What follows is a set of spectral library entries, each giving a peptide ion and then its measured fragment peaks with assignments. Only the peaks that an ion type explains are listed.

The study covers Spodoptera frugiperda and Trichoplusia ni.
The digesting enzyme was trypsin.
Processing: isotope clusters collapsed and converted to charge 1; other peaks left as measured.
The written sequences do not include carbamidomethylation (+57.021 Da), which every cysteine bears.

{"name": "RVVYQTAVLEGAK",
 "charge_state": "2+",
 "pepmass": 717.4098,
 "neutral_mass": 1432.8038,
 "mz": [129.102, 147.113, 201.124, 275.172, 404.214, 517.302, 800.442, 818.444, 917.518, 1002.611, 1030.607, 1159.648, 1216.675, 1259.712, 1287.705, 1433.817],
 "ab": [2, 3, 4, 4, 2, 2, 1, 4, 6, 2, 3, 5, 2, 2, 3, 100],
 "ann": ["y1-H2O", "y1", "y2-NH3", "y3", "y4", "y5", "b7-H2O", "b7", "b8", "a9", "b9", "b10", "b11", "y12-H2O", "b12", "prec"]}
Chance of being right: 99%

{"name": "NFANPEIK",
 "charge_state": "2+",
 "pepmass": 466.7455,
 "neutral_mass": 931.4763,
 "mz": [120.081, 129.102, 130.086, 147.113, 186.088, 191.119, 199.107, 212.103, 219.113, 227.103, 234.124, 242.187, 245.092, 260.197, 262.119, 283.139, 316.129, 333.156, 340.187, 341.146, 371.228, 389.241, 412.184, 486.293, 582.327, 583.312, 600.336, 671.373, 818.444],
 "ab": [37, 6, 6, 13, 5, 5, 4, 8, 5, 29, 94, 3, 8, 35, 20, 3, 6, 11, 19, 10, 3, 3, 18, 85, 2, 7, 46, 100, 14],
 "ann": ["immonium F", "y1-H2O", "y1-NH3", "y1", "internal AN", "internal FA-CO", "internal PE-CO", "internal NP", "internal FA", "internal PE", "a2", "y2-H2O", "b2-NH3", "y2", "b2", "internal ANP", "b3-NH3", "b3", "internal PEI", "internal NPE", "y3-H2O", "y3", "internal ANPE", "y4", "y5-H2O", "y5-NH3", "y5", "y6", "y7"]}
Chance of being right: 99%